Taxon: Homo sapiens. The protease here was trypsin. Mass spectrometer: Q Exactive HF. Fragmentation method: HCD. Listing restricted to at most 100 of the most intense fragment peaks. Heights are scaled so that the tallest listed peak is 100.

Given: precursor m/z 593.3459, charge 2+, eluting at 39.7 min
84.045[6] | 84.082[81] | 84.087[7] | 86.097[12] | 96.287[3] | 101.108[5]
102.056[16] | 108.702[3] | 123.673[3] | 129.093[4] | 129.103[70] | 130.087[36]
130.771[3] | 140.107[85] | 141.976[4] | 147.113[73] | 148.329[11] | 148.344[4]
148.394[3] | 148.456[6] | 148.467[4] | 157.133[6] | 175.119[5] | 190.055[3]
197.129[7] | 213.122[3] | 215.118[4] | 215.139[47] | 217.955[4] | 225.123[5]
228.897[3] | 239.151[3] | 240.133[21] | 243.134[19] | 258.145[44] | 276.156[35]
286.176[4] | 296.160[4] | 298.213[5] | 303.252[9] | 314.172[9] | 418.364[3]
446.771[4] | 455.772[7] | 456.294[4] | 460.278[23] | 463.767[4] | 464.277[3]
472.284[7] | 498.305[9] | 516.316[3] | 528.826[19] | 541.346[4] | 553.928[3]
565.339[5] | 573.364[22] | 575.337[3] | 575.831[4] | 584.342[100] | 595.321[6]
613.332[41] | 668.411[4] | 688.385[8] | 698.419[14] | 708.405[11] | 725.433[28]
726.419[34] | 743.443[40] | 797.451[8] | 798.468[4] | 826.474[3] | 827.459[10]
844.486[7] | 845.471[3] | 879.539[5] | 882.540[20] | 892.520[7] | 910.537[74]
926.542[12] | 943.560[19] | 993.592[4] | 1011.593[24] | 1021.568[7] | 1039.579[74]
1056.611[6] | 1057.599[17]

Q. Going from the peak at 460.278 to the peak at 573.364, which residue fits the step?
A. Measured gap 113.086 versus residue mass 113.084: a match to leucine or isoleucine (L/I).

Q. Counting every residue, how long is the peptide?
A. 9 residues in total.

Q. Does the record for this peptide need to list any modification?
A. Yes, this peptide has propionylation on K7.

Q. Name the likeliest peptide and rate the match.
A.
* EIVRDIK(prop)EK [fairly confident]

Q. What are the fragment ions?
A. 84.045: imm. E-H2O, 84.082: imm. K-NH3, 86.097: imm. L/I, 101.108: imm. K, 102.056: a1, 129.103: y1-H2O, 130.087: y1-NH3, 147.113: y1, 215.139: a2, 225.123: b2-H2O, 243.134: b2, 258.145: y2-H2O, 276.156: y2, 286.176: internal K(prop)E-CO, 296.160: internal K(prop)E-H2O, 298.213: internal IK(prop), 314.172: internal K(prop)E, 446.771: b7-H2O++, 455.772: b7++, 460.278: y3, 463.767: y7-NH3++, 472.284: y7++, 498.305: b4, 528.826: y8++, 573.364: y4, 584.342: p-H2O++, 595.321: b5-H2O, 613.332: b5, 688.385: y5, 698.419: a6, 708.405: b6-H2O, 726.419: b6, 826.474: y6-H2O, 827.459: y6-NH3, 844.486: y6, 882.540: a7, 892.520: b7-H2O, 910.537: b7, 926.542: y7-NH3, 943.560: y7, 1011.593: a8, 1021.568: b8-H2O, 1039.579: b8

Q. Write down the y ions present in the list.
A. y1, y2, y3, y4, y5, y6, y7 and y8.

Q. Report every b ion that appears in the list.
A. b2, b4, b5, b6, b7 and b8.

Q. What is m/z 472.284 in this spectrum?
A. m/z 472.284 = y7++; the last 7 residues (VRDIKEK), charge 2+.